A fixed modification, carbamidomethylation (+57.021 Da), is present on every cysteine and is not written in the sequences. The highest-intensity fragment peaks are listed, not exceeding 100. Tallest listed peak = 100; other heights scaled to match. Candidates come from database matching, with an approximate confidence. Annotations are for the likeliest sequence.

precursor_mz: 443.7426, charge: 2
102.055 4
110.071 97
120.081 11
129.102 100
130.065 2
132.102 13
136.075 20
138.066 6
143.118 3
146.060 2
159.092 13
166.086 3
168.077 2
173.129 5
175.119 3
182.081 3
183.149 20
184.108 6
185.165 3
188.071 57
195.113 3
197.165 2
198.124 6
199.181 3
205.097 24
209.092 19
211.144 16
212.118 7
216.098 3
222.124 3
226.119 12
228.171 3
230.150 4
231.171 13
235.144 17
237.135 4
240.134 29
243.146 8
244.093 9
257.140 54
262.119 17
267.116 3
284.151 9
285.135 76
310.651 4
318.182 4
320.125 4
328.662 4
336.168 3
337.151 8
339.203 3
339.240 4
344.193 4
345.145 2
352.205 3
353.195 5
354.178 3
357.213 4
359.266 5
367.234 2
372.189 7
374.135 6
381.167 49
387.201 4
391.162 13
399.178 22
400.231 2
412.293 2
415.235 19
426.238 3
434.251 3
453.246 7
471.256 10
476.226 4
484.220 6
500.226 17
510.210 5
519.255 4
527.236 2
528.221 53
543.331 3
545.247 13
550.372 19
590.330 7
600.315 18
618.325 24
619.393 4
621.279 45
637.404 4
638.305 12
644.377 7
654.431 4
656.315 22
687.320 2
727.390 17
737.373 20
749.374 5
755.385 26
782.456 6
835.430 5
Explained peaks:
132.102	y1 +L
231.171	y2 +V
359.266	y3 +K
285.135	b2 +HF
399.178	b3 +N
528.221	b4 +E
656.315	b5 +K
328.662	b5 2+
755.385	b6 +V
381.167	b3-H2O
510.210	b4-H2O
638.305	b5-H2O
737.373	b6-H2O
257.140	a2
500.226	a4
727.390	a6
339.203	internal EKV-H2O
354.178	internal NEK-H2O
357.213	internal EKV
372.189	internal NEK
391.162	internal FNE
471.256	internal NEKV
519.255	internal FNEK
102.055	imm E
110.071	imm H
120.081	imm F
Best match: HFNEKVL
Confidence: 98%
Formula: C41H63N11O11; Backbone bonds with an ion: 5 of 6; Protein: Serine/threonine-protein phosphatase 4 catalytic subunit 1 (pph-4.1, Q9XW79); Residues: 274-280; Taxon: Caenorhabditis elegans

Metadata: Taxonomy: Caenorhabditis elegans. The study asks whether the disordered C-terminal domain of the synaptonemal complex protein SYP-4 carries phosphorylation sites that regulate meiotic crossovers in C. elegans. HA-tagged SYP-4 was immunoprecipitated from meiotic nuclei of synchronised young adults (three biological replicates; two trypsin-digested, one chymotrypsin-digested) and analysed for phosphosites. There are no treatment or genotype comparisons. Experimental condition: strain: syp-4::ha(ie29); gfp::cosa-1(meIs8); genotype: HA-tagged SYP-4, GFP-tagged COSA-1; material: meiotic nuclei from germline; time: young adult (48 hours after L1); medium: peptone-enriched nematode growth medium with E. coli OP50; treatment: bait: anti-HA antibody (SYP-4::HA); extract: anti-HA immunoprecipitation, in-gel digestion. Enzyme used for proteolysis: chymotrypsin.